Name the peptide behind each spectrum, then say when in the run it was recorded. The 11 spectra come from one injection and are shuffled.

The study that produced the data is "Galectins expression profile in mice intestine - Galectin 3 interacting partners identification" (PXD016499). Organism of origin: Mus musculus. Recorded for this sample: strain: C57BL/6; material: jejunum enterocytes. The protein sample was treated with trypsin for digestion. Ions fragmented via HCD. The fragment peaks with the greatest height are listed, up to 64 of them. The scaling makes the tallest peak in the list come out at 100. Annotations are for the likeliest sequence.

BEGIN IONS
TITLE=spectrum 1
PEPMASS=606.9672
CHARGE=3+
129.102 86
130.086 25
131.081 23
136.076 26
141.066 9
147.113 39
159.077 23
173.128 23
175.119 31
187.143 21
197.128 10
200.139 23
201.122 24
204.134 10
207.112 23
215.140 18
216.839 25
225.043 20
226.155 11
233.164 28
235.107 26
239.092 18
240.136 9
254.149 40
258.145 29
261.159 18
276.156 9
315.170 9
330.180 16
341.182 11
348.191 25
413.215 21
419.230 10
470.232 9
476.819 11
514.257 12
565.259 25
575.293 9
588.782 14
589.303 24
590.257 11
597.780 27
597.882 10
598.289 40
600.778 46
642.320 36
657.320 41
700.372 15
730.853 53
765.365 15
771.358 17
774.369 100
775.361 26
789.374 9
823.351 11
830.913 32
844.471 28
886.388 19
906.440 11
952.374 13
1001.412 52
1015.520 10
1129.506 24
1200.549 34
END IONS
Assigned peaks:
y1	147.113
y2	276.156
y3	413.215
y3++	207.112
y4	514.257
y6	642.320
y7	771.358
y8	886.388
y9	1001.412
y10	1129.506
y10++	565.259
y11	1200.549
y11++	600.778
y12++	657.320
y13++	730.853
y14++	774.369
y15++	830.913
b2	159.077
y1-H2O	129.102
y1-NH3	130.086
y2-H2O	258.145
y14-H2O++	765.365
b2-H2O	141.066
b3-H2O	254.149
b4-H2O	341.182
a2	131.081
internal LS-CO	173.128
internal TL-CO	187.143
internal TL-H2O	197.128
internal AK	200.139
internal LS	201.122
internal TL	215.140
internal FI-CO	233.164
internal SF	235.107
internal FI	261.159
internal LSF-H2O	330.180
internal LSF	348.191
internal SFIA	419.230
Peptide candidates: {"GTLSFIAKDDEGATHEK": 0.99}
tR = 37.6 min

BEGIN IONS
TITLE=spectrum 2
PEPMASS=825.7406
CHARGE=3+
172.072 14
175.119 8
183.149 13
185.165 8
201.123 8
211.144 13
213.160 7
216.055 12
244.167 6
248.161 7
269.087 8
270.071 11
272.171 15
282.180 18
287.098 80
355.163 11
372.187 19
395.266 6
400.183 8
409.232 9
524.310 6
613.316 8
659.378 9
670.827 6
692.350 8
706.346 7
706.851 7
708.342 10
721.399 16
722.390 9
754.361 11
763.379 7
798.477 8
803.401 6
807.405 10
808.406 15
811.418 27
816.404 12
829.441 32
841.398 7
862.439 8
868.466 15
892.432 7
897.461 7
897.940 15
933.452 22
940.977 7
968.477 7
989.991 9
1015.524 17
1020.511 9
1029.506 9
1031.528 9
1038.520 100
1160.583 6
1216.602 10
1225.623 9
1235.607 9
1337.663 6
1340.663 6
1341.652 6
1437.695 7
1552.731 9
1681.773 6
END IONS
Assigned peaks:
y2	248.161
y6	692.350
y7	763.379
y8	892.432
y9	1020.511
y14	1552.731
y15	1681.773
y15++	841.398
y16++	897.940
y17++	933.452
y18++	989.991
y19++	1038.520
b2	172.072
b3	287.098
b4	400.183
b12	1225.623
y19-H2O++	1029.506
b3-H2O	269.087
b3-NH3	270.071
b14-H2O	1437.695
a4	372.187
internal IP-CO	183.149
internal SL	201.123
internal IP	211.144
internal PLA	282.180
internal IPLA	395.266
internal PLALE	524.310
Peptide candidates: {"GNDIPLALESTNTEKEASLDETK": 0.99}
tR = 59.7 min

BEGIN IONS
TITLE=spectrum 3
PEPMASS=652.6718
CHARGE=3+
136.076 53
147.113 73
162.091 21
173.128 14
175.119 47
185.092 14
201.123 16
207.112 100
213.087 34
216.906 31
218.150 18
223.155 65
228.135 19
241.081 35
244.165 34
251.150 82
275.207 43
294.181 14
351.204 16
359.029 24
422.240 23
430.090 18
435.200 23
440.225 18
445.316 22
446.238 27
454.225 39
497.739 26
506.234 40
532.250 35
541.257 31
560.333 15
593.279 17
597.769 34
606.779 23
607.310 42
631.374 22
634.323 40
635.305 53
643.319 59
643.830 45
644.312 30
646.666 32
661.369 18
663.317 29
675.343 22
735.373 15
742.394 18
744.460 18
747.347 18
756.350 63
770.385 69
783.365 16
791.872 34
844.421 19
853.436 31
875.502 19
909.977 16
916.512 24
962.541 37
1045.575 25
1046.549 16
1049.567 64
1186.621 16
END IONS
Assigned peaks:
y1	147.113
y2	275.207
y4	445.316
y5	560.333
y6	631.374
y7	744.460
y8	875.502
y9	962.541
y10	1049.567
y11	1186.621
y12++	675.343
y15++	853.436
y16++	909.977
b2	251.150
b5	607.310
b6	770.385
b7++	454.225
b8++	497.739
b9++	541.257
b10++	606.779
b11++	663.317
b13++	756.350
b14++	791.872
y15-H2O++	844.421
b9-H2O++	532.250
b10-H2O++	597.769
b13-H2O++	747.347
b14-NH3++	783.365
a2	223.155
precursor-H2O+++	646.666
internal LN	228.135
imm(Y)	136.076
Peptide candidates: {"HLNLEYHSSMIADAVKK": 0.99}
tR = 44.3 min

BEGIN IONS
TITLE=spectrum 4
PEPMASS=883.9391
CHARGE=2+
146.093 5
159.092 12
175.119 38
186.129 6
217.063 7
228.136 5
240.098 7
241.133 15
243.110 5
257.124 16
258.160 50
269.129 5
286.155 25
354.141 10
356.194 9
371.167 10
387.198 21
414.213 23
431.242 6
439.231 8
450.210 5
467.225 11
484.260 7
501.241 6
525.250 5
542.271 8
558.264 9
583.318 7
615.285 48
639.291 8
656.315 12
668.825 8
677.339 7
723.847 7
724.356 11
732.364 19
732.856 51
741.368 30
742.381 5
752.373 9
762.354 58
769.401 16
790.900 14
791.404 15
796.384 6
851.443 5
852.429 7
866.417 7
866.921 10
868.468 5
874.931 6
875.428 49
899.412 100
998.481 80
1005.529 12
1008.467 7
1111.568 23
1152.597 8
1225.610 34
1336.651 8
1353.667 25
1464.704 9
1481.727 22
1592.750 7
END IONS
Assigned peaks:
y1	175.119
y3	387.198
y4	501.241
y5	558.264
y6	615.285
y7	762.354
y8	899.412
y8++	450.210
y9	998.481
y10	1111.568
y11	1225.610
y12	1353.667
y12++	677.339
y13	1481.727
y13++	741.368
y14++	790.900
b2	286.155
b3	414.213
b4	542.271
b5	656.315
b6	769.401
b7	868.468
b8	1005.529
b9	1152.597
b14	1592.750
y12-NH3	1336.651
y12-NH3++	668.825
y13-NH3	1464.704
y13-H2O++	732.364
y13-NH3++	732.856
b4-NH3	525.250
b5-NH3	639.291
b6-NH3	752.373
b7-NH3	851.443
a2	258.160
precursor-H2O++	874.931
precursor-NH3++	875.428
internal VQ	228.136
internal QN	243.110
internal QQ	257.124
internal VQQ	356.194
internal QQN	371.167
imm(W)	159.092
y14++ isotope	791.404
Peptide candidates: {"WVQQNIVHFGGNPDR": 0.99}
tR = 52.7 min

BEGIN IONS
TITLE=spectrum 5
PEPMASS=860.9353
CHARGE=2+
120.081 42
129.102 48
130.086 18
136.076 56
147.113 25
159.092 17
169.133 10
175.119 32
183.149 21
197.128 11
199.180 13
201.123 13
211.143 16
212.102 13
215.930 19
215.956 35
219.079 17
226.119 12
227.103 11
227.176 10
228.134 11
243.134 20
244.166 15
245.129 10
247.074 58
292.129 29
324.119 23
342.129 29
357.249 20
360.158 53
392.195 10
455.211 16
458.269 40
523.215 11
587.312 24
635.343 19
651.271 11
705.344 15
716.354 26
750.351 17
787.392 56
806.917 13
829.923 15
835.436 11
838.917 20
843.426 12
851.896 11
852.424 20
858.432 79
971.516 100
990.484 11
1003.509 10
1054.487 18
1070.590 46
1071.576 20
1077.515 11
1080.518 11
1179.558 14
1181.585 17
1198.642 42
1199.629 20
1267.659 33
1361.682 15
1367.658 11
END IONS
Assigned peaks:
y1	175.119
y4	458.269
y5	587.312
y6	716.354
y7	787.392
y8	858.432
y9	971.516
y10	1070.590
y11	1198.642
y12	1361.682
b2	247.074
b3	360.158
b4	523.215
b5	651.271
b6	750.351
a2	219.079
precursor-NH3++	852.424
internal EP	227.103
internal QV	228.134
internal ML	245.129
internal YQ	292.129
imm(Y)	136.076
Peptide candidates: {"DMLYQVLAAEEPSVR": 0.99}
tR = 87.7 min

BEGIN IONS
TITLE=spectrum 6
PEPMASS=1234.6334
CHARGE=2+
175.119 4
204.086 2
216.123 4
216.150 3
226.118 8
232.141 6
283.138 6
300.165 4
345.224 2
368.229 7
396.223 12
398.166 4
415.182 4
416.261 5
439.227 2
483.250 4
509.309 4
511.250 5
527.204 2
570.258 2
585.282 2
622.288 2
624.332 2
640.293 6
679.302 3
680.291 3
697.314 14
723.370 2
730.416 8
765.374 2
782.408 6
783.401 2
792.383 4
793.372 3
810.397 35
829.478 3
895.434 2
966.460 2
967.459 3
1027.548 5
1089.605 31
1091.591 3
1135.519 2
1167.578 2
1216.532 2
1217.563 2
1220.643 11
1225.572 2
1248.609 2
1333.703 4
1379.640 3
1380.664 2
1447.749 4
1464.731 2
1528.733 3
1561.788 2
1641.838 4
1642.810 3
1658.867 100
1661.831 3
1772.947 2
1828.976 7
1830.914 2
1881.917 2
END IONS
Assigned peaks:
y1	175.119
y2	232.141
y3	345.224
y4	416.261
y7	730.416
y8	829.478
y10	1089.605
y11	1220.643
y13	1447.749
y15	1658.867
y17	1828.976
y19++	1027.548
b4	415.182
b6	640.293
b7	697.314
b8	810.397
b11	1135.519
b12	1248.609
b13	1379.640
y15-NH3	1641.838
b6-H2O	622.288
b7-H2O	679.302
b7-NH3	680.291
b8-H2O	792.383
b8-NH3	793.372
a8	782.408
internal PQ	226.118
internal PQG	283.138
internal PQGI	396.223
internal DPQG	398.166
internal IPNN	439.227
Peptide candidates: {"IGEDPQGIPNNLMPYVSQVAIGR": 0.99}
tR = 92.1 min

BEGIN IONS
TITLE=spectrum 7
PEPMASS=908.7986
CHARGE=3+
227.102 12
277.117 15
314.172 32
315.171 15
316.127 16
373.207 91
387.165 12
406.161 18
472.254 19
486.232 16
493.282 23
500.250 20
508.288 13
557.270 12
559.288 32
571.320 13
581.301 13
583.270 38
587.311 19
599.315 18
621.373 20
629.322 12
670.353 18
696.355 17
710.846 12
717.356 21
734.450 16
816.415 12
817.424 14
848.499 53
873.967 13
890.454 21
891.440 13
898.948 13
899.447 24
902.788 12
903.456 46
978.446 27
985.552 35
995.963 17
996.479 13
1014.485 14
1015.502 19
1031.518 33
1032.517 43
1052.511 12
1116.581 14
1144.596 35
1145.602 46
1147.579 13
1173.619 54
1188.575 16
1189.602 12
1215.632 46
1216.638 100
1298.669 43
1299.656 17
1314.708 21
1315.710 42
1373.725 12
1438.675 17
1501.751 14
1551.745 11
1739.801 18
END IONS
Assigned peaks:
y4	508.288
y5	621.373
y6	734.450
y7	848.499
y8	985.552
y8++	493.282
y9	1116.581
y10	1173.619
y10++	587.311
y12	1373.725
y15++	873.967
y19++	1147.579
b8	978.446
b10	1188.575
b12	1438.675
b13	1551.745
b15	1739.801
b17++	995.963
b18++	1052.511
y20-NH3++	1189.602
b12-H2O++	710.846
precursor-H2O+++	902.788
Peptide candidates: {"ISETEFRDPIYSIGMHNLLAYVR": 0.99}
Likely co-fragmented peptide: LAEWVAIQSVSAWPEK, charge 2, m/z 907.48; its peaks: b3 314.172, y3 373.207, b4 500.250, y4 559.288, b5 599.315, b6 670.353, y6 717.356, y7 816.415, y8 903.456, y10 1144.596, y11 1215.632
tR = 85.4 min

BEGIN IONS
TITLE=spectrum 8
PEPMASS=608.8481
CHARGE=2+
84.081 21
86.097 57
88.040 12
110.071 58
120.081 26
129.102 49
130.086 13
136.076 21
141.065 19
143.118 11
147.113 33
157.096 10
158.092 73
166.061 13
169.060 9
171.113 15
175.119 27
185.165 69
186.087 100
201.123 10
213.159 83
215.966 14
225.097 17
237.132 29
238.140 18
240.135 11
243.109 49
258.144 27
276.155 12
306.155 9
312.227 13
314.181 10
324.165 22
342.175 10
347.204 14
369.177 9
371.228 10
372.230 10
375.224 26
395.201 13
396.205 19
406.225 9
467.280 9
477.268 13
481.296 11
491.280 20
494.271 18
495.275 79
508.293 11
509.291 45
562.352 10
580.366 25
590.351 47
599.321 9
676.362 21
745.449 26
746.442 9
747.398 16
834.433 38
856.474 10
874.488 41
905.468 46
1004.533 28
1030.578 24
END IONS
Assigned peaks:
y1	175.119
y3	347.204
y6	676.362
y7	747.398
y8	834.433
y9	905.468
y10	1004.533
b2	213.159
b3	312.227
y1-NH3	158.092
a2	185.165
internal VAS-H2O	240.135
internal VAS	258.144
internal LVAS	371.228
imm(L/I)	86.097
imm(D)	88.040
Peptide candidates: {"VLVASATLDTAR": 0.99}
Likely co-fragmented peptide: NAGVEGSLIVEK, charge 2, m/z 608.33; its peaks: y1 147.113, b2 186.087, b3 243.109, y2 276.155, b4 342.175, y3 375.224, y7 745.449, y8 874.488, y10 1030.578
tR = 49.9 min

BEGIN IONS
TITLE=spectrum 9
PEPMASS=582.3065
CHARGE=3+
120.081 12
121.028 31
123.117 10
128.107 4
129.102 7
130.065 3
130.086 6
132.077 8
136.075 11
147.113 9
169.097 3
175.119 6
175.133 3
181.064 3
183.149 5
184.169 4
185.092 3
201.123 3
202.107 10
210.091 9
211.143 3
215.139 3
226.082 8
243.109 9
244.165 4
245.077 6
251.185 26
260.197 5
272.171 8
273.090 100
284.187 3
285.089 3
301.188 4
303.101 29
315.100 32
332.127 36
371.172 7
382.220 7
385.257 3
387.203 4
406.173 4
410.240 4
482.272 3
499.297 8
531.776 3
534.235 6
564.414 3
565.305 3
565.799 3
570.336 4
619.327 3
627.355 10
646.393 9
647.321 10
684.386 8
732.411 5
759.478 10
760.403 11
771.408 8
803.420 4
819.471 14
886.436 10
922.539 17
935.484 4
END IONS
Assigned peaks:
y1	175.119
y2	272.171
y3	385.257
y4	499.297
y5	570.336
y6	627.355
y8	771.408
y9	886.436
b2	211.143
b3	371.172
b5	647.321
b6	760.403
y4-NH3	482.272
a2	183.149
a5	619.327
a6	732.411
imm(Y)	136.075
Peptide candidates: {"LPC[+57.0215]IYLVDSGGANLPR": 0.99}
Likely co-fragmented peptide: NQYLSWLIK, charge 2, m/z 582.82; its peaks: y1 147.113, b2 243.109, y2 260.197, b3 406.173, y5 646.393, y6 759.478, y7 922.539
tR = 77.0 min

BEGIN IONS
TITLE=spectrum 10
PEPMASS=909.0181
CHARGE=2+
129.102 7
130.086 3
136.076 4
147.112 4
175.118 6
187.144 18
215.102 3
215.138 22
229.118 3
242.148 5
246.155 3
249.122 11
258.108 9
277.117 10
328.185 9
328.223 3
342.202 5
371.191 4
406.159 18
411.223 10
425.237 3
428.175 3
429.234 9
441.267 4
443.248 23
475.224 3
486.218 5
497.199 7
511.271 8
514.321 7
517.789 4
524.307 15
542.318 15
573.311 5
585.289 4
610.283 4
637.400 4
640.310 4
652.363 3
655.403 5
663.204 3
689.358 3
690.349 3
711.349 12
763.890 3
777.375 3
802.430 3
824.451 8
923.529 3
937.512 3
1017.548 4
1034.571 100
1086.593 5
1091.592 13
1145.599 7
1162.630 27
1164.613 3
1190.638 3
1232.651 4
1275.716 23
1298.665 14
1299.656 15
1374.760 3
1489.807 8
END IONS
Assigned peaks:
y1	175.118
y2	246.155
y4	511.271
y5	640.310
y6	711.349
y8	937.512
y9	1034.571
y9++	517.789
y10	1162.630
y11	1275.716
y13	1489.807
b2	215.138
b3	328.223
b4	443.248
b5	542.318
b6	655.403
y9-NH3	1017.548
y10-NH3	1145.599
y10-NH3++	573.311
b4-H2O	425.237
b5-H2O	524.307
a2	187.144
a5	514.321
internal DV	215.102
internal ID	229.118
internal LQ	242.148
internal IDV	328.185
internal LID	342.202
internal LIDV	441.267
Peptide candidates: {"TLIDVLQPLIAEHQAR": 0.99}
tR = 84.3 min

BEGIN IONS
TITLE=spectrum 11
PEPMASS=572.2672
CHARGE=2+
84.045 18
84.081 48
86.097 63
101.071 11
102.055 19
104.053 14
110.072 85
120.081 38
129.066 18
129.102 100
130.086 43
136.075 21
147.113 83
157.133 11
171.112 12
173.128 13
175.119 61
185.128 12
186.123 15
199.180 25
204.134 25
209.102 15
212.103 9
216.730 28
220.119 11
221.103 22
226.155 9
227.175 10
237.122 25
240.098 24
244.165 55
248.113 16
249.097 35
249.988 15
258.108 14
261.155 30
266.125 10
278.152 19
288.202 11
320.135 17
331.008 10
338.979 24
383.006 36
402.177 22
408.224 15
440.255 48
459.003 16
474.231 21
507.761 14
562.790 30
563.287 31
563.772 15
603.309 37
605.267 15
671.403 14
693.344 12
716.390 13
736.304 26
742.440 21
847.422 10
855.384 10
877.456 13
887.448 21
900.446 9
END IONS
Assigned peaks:
y1	147.113
y2	204.134
y3	261.155
y4	408.224
b4	474.231
b5	605.267
b6	736.304
y1-H2O	129.102
y1-NH3	130.086
y2-H2O	186.123
imm(K-NH3)	84.081
imm(M)	104.053
imm(F)	120.081
Peptide candidates: {"RTTDMMFGGK": 0.99}
tR = 33.0 min